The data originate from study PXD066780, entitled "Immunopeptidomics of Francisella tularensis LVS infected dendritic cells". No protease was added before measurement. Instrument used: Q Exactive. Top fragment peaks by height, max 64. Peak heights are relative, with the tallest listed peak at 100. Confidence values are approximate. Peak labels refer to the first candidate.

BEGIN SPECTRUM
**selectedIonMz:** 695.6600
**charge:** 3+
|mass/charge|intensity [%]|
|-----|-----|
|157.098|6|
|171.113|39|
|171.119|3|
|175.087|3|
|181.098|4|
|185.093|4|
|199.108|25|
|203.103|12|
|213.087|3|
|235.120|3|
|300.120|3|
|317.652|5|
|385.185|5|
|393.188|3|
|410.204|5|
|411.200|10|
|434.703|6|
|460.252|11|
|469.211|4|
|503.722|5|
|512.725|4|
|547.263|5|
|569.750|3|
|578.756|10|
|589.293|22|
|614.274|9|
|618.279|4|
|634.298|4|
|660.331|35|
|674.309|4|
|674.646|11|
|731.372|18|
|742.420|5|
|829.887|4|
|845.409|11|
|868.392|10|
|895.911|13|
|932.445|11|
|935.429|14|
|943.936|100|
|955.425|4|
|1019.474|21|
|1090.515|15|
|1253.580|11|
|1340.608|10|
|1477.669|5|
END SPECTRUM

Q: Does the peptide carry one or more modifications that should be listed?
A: No modifications to list.

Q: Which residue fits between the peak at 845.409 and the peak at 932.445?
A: Gap of 87.036 observed, consistent with residue mass 87.032 for serine (S).

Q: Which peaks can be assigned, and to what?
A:
203.103 → y_2 +PS
460.252 → y_4 +RT
589.293 → y_5 +E
660.331 → y_6 +A
731.372 → y_7 +A
845.409 → y_8 +N
932.445 → y_9 +S
1019.474 → y_10 +S
1090.515 → y_11 +A
1253.580 → y_12 +Y
1340.608 → y_13 +S
1477.669 → y_14 +H
943.936 → y_18^2+
199.108 → b_2 +PT
185.093 → y_2-H2O
935.429 → y_18-NH3^2+
181.098 → b_2-H2O
171.113 → a_2
410.204 → PPSQ internal
547.263 → PPSQH internal
634.298 → PPSQHS internal

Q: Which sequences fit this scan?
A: PTPPSQHSYASSNAAERTPS, 99%

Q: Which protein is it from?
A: Neurogenic locus notch homolog protein 2 (Notch2, O35516, Mus musculus), residues 2386 to 2405.

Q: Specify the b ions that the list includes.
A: b2.